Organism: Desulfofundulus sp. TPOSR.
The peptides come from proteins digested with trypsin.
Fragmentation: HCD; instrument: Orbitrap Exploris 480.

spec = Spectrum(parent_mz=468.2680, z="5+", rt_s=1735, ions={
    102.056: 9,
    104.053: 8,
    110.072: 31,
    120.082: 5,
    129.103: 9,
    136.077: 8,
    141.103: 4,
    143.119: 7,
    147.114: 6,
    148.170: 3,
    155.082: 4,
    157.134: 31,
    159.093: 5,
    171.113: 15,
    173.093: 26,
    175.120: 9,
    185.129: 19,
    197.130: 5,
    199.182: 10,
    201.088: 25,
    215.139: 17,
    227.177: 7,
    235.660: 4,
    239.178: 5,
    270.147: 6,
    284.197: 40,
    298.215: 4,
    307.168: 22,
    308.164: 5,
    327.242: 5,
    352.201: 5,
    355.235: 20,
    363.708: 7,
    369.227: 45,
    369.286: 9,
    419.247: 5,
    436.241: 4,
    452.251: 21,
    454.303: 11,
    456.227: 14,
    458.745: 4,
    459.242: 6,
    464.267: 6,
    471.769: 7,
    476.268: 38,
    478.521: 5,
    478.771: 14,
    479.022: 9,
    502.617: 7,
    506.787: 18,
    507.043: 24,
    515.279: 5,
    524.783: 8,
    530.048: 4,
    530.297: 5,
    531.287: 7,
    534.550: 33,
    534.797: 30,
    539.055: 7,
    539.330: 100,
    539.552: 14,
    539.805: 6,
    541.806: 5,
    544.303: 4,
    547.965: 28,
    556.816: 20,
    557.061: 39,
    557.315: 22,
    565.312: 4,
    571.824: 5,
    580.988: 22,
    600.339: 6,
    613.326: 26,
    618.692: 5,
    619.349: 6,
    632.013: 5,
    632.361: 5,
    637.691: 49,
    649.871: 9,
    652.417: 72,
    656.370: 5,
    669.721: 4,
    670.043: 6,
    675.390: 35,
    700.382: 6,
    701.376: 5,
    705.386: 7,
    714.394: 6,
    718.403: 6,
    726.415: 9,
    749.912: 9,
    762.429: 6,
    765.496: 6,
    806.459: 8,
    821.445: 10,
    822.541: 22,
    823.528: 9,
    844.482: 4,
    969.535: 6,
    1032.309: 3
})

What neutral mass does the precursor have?
Neutral mass: 2336.304 Da; formula: (m/z − 1.00728) × 5.

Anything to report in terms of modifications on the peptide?
No.

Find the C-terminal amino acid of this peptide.
R = arginine.

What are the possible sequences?
LAELGLVHRHELSGVLHGLMR
Confidence: confident
Other candidates: none

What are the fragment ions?
102.056 = Imm-E | 104.053 = Imm-M | 110.072 = Imm-H | 157.134 = a2 | 175.120 = y1 | 185.129 = b2 | 307.168 = y5 2+ | 363.708 = y6 2+ | 419.247 = y3 | 459.242 = y4-NH3 | 476.268 = y4 | 530.297 = internal-VHRH | 541.806 = y10 2+ | 547.965 = y14 3+ | 580.988 = y15 3+ | 613.326 = y5 | 618.692 = y16 3+ | 619.349 = b11-H2O 2+ | 637.691 = y17 3+ | 675.390 = y18 3+ | 718.403 = y19 3+ | 726.415 = y6 | 806.459 = b15 2+ | 821.445 = y14 2+ | 969.535 = y9
Further peaks fit a co-eluting peptide: IGIIAVPPR [z=2] - 171.113 = b2 | 284.197 = b3 | 369.227 = y3 | 539.330 = y5 | 652.417 = y6